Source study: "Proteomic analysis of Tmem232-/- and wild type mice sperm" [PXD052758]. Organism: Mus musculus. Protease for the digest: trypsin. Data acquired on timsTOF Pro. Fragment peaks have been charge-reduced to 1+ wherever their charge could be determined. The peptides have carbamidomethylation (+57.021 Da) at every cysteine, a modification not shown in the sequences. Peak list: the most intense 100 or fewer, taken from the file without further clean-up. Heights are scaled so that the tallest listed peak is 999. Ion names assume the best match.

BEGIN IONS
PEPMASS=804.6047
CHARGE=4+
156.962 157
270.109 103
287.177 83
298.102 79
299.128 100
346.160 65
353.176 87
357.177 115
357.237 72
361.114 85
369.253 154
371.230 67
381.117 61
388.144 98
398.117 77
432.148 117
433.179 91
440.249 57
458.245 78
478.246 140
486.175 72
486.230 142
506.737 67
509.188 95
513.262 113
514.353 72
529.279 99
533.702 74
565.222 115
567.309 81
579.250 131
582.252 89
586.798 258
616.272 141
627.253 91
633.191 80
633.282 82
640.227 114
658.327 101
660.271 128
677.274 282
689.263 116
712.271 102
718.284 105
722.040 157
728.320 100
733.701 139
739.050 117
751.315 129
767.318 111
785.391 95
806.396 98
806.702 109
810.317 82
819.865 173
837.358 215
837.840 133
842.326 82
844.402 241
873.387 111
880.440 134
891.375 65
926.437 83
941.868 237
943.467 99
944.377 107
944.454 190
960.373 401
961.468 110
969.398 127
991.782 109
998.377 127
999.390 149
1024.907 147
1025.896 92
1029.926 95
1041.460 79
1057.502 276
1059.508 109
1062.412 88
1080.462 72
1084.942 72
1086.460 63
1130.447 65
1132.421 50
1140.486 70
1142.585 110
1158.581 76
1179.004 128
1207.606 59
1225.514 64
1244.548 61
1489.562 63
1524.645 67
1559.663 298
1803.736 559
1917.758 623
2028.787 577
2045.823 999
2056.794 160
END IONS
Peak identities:
  357.177 internal IQD
  369.253 b(4)+
  458.245 internal LLAC
  478.246 y(4)+
  529.279 b(5)+
  565.222 y(9)++
  658.327 b(6)+
  751.315 y(13)++
  767.318 y(6)+
  837.358 y(15)++
  844.402 b(8)+
  943.467 b(9)+
  998.377 y(8)+
  1057.502 b(10)+
  1225.514 y(10)-NH3+
  1917.758 y(17)+
  2028.787 y(18)-NH3+
  2045.823 y(18)+
Plausible peptides:
* ALLACEADVNIQDEDGSTALMCACEHGHK (confident, 99%)
Chemical formula: C129H207N39O49S4; Error: +3.4 ppm; Bonds covered: 14 of 28; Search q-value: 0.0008; Source protein: KN motif and ankyrin repeat domain-containing protein 2 (Kank2, Q8BX02); Protein positions: 749-777; Precursor neutral mass: 3214.390 Da; Stretches of unproven order: A1-A4, A7-D8, D13-E14, D15-G16, S17-L20, C22-A23, C24-E25, H26-K29